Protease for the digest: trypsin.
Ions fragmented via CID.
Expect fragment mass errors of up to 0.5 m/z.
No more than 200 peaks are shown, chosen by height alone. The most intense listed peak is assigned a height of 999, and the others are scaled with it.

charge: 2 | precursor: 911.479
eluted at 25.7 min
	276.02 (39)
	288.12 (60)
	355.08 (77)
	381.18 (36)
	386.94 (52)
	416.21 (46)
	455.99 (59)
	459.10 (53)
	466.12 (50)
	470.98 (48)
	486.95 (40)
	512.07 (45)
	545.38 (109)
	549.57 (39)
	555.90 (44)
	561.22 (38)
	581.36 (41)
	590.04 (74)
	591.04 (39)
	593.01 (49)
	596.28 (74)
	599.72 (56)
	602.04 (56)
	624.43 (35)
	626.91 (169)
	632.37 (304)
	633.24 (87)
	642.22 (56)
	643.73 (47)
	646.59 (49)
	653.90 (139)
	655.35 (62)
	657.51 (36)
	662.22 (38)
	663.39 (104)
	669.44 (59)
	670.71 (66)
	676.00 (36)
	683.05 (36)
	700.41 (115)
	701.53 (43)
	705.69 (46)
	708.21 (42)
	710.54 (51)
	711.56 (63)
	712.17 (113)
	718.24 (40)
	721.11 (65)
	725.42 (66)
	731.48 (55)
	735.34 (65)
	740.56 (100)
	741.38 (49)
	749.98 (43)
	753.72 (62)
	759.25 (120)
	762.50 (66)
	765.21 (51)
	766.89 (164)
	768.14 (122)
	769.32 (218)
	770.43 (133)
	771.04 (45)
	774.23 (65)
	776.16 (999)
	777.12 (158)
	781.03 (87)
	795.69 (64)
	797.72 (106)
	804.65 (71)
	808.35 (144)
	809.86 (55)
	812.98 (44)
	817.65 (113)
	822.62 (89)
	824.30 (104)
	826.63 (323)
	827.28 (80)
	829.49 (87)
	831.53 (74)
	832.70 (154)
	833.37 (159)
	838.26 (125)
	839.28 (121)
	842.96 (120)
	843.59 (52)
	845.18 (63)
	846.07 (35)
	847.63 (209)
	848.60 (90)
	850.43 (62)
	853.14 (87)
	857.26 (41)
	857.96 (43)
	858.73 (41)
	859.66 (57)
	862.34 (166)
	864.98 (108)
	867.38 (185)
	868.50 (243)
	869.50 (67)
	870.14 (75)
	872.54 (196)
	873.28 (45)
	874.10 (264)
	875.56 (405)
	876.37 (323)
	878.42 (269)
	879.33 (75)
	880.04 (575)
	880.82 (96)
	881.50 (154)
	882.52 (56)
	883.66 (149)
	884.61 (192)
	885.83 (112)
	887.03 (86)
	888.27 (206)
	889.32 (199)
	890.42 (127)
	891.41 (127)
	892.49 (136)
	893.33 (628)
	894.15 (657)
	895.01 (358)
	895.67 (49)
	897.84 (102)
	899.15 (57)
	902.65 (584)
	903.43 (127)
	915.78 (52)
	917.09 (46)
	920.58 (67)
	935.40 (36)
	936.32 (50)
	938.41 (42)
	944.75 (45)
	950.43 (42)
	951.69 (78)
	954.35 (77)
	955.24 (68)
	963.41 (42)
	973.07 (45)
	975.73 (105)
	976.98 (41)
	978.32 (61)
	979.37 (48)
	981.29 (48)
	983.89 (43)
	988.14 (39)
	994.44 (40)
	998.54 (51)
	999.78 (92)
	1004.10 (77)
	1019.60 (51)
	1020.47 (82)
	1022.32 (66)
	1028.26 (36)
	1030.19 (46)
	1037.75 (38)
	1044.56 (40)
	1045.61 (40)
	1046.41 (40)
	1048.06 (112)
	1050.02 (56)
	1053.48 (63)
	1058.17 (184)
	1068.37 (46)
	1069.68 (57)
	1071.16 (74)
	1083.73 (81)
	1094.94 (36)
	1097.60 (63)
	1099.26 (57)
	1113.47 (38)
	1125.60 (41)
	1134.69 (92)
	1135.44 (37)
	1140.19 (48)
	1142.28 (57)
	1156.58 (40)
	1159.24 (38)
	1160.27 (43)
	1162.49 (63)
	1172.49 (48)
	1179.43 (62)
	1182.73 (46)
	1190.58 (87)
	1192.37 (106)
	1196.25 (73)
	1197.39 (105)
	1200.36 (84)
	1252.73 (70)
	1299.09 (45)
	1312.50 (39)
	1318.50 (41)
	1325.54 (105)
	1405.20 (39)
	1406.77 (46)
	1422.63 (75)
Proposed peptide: VATPEQAQEVHSELRK
Confidence: 99%
Theoretical neutral mass: 1820.9381 Da | Backbone bonds with an ion: 8 of 15 | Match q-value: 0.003 | Measured neutral mass: 1820.943 Da
Fragment matches: 416.21 y3+ | 545.38 y4+ | 632.37 y5+ | 633.24 y5+ iso1 | 769.32 y6+ | 770.43 y6+ iso1 | 776.16 y13++ | 808.35 b8-NH3+ | 826.63 y14++ | 868.50 y7+ | 869.50 y7+ iso1 | 902.65 precursor-H2O++ | 1053.48 b10+ | 1125.60 y9+ | 1190.58 b11+ | 1406.77 b13+